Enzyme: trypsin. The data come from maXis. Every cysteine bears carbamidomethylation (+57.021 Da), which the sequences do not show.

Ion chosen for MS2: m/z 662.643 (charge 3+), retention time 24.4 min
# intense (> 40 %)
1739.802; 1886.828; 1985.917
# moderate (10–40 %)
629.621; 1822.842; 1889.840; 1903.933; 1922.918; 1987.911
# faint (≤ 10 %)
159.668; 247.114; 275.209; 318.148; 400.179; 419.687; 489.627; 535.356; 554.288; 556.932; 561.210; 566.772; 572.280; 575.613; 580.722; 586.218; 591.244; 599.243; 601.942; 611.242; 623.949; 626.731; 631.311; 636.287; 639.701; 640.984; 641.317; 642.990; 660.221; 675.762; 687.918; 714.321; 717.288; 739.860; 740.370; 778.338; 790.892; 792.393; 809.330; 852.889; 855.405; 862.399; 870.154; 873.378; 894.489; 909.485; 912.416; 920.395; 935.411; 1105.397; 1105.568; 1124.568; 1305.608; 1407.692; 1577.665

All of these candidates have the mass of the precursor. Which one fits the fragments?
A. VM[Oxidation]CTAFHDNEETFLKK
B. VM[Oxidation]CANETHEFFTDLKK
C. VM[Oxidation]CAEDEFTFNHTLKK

Answer: A

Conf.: 99%
Ions assigned:
b2	247.114
y2	275.209
y4	535.356
b5-H2O	561.210
b10 2+	611.242
y15 3+	629.621
b11 2+	675.762
b12-H2O 2+	717.288
y12 2+	739.860
y7	894.489
b15 2+	920.395
y15-NH3 2+	935.411
y9-H2O	1105.568
y11	1407.692
y14	1739.802
y15-CH4SO	1822.842
y15	1886.828
parent	1985.917